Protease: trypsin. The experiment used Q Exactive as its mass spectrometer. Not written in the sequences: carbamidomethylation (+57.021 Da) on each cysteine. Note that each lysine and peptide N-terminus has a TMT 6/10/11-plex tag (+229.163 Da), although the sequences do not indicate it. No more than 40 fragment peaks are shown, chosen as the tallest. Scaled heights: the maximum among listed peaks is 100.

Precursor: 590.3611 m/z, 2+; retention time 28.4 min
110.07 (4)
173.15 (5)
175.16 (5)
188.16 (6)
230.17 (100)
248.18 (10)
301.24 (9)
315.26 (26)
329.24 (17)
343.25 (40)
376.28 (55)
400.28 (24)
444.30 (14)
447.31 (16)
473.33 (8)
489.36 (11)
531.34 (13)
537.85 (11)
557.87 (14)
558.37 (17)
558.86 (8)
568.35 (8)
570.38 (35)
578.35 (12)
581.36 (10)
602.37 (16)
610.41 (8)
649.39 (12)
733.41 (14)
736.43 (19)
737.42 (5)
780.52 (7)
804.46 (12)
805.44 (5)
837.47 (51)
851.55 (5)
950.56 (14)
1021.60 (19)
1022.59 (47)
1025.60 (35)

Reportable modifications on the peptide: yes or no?
No, there is none to report.

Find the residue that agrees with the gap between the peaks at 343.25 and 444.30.
The distance between the peaks is 101.05, which fits the residue mass of threonine (T), 101.05.

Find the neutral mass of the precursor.
1178.708 Da, calculated as (m/z − 1.00728) × 2.

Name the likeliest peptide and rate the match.
ITSAMAK (99%)

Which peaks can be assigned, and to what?
y1 376.28, y2 447.31, y3 578.35, y4 649.39, y5 736.43, y6 837.47, b1 343.25, b2 444.30, b3 531.34, b4 602.37, b5 733.41, a1 315.26, parent-H2O^2 581.36, intact tag 230.17
Probable second peptide in the scan: VAPIPPK [z=2] - b2 400.28, y2 473.33, y3 570.38, b4 610.41, y5 780.52, y6 851.55